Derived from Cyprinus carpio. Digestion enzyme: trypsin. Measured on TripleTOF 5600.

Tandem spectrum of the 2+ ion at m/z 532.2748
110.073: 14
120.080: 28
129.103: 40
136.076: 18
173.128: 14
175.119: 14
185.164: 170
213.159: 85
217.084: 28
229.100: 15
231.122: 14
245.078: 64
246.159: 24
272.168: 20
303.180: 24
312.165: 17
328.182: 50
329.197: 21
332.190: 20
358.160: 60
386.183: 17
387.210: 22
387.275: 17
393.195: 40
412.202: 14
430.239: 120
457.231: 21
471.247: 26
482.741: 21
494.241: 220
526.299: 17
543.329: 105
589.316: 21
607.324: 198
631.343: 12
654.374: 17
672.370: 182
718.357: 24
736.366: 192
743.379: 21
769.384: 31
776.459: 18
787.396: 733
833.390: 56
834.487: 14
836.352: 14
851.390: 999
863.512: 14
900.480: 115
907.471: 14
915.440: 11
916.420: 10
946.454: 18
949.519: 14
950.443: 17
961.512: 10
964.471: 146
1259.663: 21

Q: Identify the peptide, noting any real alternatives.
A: VLDELTM[Oxidation]AR
Probability correct: 99%

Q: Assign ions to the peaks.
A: y1 (175.119) | a2 (185.164) | b2 (213.159) | internal-DE-CO (217.084) | internal-DE (245.078) | y2 (246.159) | b3 (328.182) | internal-LDE (358.160) | y3 (393.195) | y4-CH4SO (430.239) | b4 (457.231) | internal-LDEL (471.247) | y8++ (482.741) | y4 (494.241) | y5-CH4SO (543.329) | y5-H2O (589.316) | y5 (607.324) | y6-CH4SO (672.370) | y6-H2O (718.357) | y6 (736.366) | y7-CH4SO (787.396) | y7-H2O (833.390) | y7 (851.390) | y8-CH4SO (900.480) | y8-H2O (946.454) | y8 (964.471)

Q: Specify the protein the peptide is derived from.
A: Keratin 91 (LOC109112079, A0A8C1M4Z8), residues 217 to 225 (other genes whose proteins hold it: 16).

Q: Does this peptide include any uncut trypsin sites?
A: None were missed.